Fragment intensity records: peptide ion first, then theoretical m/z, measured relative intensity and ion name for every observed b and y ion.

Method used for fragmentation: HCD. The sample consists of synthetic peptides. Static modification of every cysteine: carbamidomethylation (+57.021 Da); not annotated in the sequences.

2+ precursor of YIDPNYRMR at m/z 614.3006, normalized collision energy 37
* 175.119 13% y1
* 277.155 3% b2
* 306.159 3% y2
* 313.166 2% y4²⁺
* 370.187 2% y5²⁺
* 418.713 100% y6²⁺
* 476.227 1% y7²⁺
* 625.324 1% y4
* 739.367 2% y5
* 836.420 9% y6
* 951.447 2% y7

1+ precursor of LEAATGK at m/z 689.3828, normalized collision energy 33
* 147.113 58% y1
* 204.134 31% y2
* 243.134 22% b2
* 305.182 100% y3
* 314.171 46% b3
* 376.219 40% y4
* 385.208 30% b4
* 447.256 75% y5
* 486.256 14% b5
* 543.277 8% b6

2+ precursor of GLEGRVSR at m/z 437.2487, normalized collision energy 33
* 171.113 46% b2
* 175.119 100% y1
* 262.151 17% y2
* 287.675 72% y5²⁺
* 352.196 9% y6²⁺
* 361.219 20% y3
* 408.738 14% y7²⁺
* 513.278 12% b5
* 574.342 8% y5
* 699.378 19% b7
* 703.385 8% y6

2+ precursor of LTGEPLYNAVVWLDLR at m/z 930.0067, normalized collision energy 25
* 175.119 4% y1
* 215.139 21% b2
* 272.160 5% b3
* 288.203 28% y2
* 401.203 47% b4
* 403.230 14% y3
* 498.256 5% b5
* 516.314 14% y4
* 611.340 11% b6
* 702.393 37% y5
* 729.909 100% y12²⁺
* 774.403 12% b7
* 794.430 2% y13²⁺
* 801.462 28% y6
* 822.941 4% y14²⁺
* 873.465 3% y15²⁺
* 888.446 4% b8
* 900.530 17% y7
* 959.483 5% b9
* 971.567 13% y8
* 1058.552 6% b10
* 1085.610 25% y9
* 1157.620 5% b11
* 1248.674 16% y10
* 1343.699 2% b12
* 1361.758 4% y11
* 1456.783 1% b13
* 1458.810 44% y12
* 1571.810 1% b14
* 1644.874 3% y14

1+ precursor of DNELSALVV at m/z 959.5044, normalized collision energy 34
* 118.086 2% y1
* 217.155 6% y2
* 230.077 42% b2
* 359.120 100% b3
* 472.204 36% b4
* 559.236 12% b5
* 630.273 36% b6
* 743.357 15% b7
* 842.425 4% b8

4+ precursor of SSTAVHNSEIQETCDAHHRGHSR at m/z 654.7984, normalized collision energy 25
* 175.071 14% b2
* 375.199 6% y6²⁺
* 445.202 12% y11³⁺
* 457.204 25% b9²⁺
* 479.247 25% y8²⁺
* 488.217 8% y12³⁺
* 513.746 6% b10²⁺
* 530.903 16% y13³⁺
* 536.761 12% y9²⁺
* 568.597 16% y14³⁺
* 577.775 16% b11²⁺
* 616.776 51% y10²⁺
* 642.297 6% b12²⁺
* 667.300 86% y11²⁺
* 678.637 10% y17³⁺
* 724.323 18% y18³⁺
* 731.821 100% y12²⁺
* 757.346 12% y19³⁺
* 781.025 14% y20³⁺
* 795.851 94% y13²⁺
* 814.692 45% b22³⁺
* 843.718 8% y22³⁺
* 852.393 20% y14²⁺
* 913.401 67% b9
* 1017.451 10% y17²⁺
* 1026.485 35% b10